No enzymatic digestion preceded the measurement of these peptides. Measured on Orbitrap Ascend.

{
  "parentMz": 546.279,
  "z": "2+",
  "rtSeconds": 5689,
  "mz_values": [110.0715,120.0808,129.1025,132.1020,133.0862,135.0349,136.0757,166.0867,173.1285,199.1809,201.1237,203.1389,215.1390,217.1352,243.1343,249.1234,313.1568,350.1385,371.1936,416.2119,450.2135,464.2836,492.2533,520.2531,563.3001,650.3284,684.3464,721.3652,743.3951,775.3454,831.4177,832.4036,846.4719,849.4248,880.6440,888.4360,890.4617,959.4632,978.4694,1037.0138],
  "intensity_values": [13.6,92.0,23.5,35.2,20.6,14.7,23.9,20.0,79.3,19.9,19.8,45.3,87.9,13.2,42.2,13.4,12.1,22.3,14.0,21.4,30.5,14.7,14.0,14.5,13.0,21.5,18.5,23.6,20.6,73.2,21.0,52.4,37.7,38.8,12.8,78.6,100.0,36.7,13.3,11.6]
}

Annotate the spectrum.
imm H 110.07 | imm F 120.08 | y1 166.09 | int(SL-CO) 173.13 | int(SL) 201.12 | a2 215.14 | b2 243.13 | y2 313.16 | b3 371.19 | y7-H2O++ 416.21 | y3 450.21 | y4 563.30 | y5 650.33 | y6 721.37 | y7-H2O 831.42 | y7-NH3 832.40 | y7 849.42 | y8 978.47

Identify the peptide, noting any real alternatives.
- LEQASLHFF (prob. 0.99)

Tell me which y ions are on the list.
y1, y2, y3, y4, y5, y6, y7 and y8.

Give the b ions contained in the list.
b2 and b3.

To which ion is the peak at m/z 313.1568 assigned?
The peak at m/z 313.1568 belongs to y2, i.e. the last 2 residues (FF), charge 1+.